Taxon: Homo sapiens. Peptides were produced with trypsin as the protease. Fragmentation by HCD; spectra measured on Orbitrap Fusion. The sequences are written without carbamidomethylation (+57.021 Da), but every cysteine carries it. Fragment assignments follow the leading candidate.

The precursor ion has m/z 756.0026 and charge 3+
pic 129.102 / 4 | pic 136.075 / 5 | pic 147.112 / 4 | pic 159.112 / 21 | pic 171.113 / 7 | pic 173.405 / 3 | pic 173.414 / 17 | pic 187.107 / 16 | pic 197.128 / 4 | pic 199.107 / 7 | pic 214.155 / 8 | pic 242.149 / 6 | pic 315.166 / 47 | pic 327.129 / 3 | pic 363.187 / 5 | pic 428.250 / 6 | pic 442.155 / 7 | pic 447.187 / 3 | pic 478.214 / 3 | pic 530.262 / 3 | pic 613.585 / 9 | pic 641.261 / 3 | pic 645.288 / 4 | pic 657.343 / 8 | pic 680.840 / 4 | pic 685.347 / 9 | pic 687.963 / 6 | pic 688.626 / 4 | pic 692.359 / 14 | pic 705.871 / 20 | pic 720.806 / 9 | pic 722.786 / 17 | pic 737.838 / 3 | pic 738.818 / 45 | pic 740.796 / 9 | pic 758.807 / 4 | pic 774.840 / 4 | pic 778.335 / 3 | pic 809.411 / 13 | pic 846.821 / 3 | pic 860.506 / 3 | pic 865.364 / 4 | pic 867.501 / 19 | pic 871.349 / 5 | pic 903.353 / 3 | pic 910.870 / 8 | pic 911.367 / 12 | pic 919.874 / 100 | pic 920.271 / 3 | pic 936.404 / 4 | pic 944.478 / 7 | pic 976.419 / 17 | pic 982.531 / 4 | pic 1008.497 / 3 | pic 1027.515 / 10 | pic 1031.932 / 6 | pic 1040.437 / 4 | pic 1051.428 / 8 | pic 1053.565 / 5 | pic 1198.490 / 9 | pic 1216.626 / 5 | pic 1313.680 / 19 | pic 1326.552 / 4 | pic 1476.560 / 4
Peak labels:
y1 +K: 147.112
y3 +SE: 363.187
y4 +D: 478.214
y6 +HY: 778.335
y7 +S: 865.364
y8 +A: 936.404
y9 +D: 1051.428
y10 +F: 1198.490
y11 +Q: 1326.552
y15++: 871.349
y16++ +P: 919.874
y17++ +L: 976.419
y18++ +Q: 1040.437
b2 +SV: 187.107
b3 +Q: 315.166
b4 +L: 428.250
y1-H2O: 129.102
y16-H2O++: 910.870
y16-NH3++: 911.367
y18-NH3++: 1031.932
a2: 159.112
internal-QL-CO: 214.155
internal-QL: 242.149
internal-PND: 327.129
internal-PNDD: 442.155
Imm-Y: 136.075
Peptide candidates:
  SVQLPNDDAQFDASHYDSEK | secure
Modified residues: none | Formula: C96H140N26O38 | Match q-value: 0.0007 | Taxon: Homo sapiens | Observed mass: 2264.986 Da